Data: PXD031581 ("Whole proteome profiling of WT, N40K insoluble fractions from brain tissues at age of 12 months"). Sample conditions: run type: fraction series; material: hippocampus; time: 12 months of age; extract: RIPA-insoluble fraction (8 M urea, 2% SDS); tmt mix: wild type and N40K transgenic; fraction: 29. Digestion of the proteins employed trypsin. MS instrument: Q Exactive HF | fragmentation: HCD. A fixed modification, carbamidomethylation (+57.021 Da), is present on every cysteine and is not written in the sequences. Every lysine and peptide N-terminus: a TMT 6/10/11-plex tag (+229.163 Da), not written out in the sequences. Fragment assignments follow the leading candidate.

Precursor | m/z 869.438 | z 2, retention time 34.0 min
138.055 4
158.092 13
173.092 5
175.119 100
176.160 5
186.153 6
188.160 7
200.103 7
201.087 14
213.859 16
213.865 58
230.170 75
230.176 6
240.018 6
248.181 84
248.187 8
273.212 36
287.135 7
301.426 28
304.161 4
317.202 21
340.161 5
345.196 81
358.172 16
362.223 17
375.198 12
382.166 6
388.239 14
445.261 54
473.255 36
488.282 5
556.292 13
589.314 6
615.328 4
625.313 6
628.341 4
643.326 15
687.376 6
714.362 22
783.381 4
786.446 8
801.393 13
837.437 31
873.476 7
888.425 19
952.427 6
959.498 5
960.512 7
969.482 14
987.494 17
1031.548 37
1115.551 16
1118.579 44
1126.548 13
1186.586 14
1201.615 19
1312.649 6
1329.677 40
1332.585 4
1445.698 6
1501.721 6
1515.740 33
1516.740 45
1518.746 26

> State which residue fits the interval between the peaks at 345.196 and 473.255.
A gap of 128.059 fits glutamine (Q), residue mass 128.059.

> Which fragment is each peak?
y1+ at 175.12 | y2+ at 304.16 | y3+ at 375.20 | y4+ at 488.28 | y6+ at 687.38 | y7+ at 786.45 | y8+ at 873.48 | y9+ at 960.51 | y10+ at 1031.55 | y11+ at 1118.58 | b1+ at 345.20 | b2+ at 473.26 | b7+ at 952.43 | y1-NH3+ at 158.09 | y2-NH3+ at 287.14 | y3-NH3+ at 358.17 | y12-CH4SO+ at 1201.62 | y13-CH4SO+ at 1329.68 | b3-CH4SO+ at 556.29 | b4-CH4SO+ at 643.33 | b5-CH4SO+ at 714.36 | b6-CH4SO+ at 801.39 | b7-CH4SO+ at 888.43 | b8-CH4SO+ at 987.49 | b9-CH4SO+ at 1115.55 | b10-CH4SO+ at 1186.59 | a1+ at 317.20 | a2+ at 445.26 | precursor-CH4SO++ at 837.44 | intact tag at 230.17

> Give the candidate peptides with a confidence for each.
DQM[Oxidation]SASSVQALAER [almost certain, 99%]

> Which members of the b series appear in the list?
b1, b2 and b7.

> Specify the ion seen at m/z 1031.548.
Ion y10+ is the peak at m/z 1031.548: the last 10 residues (ASSVQALAER), charge 1+.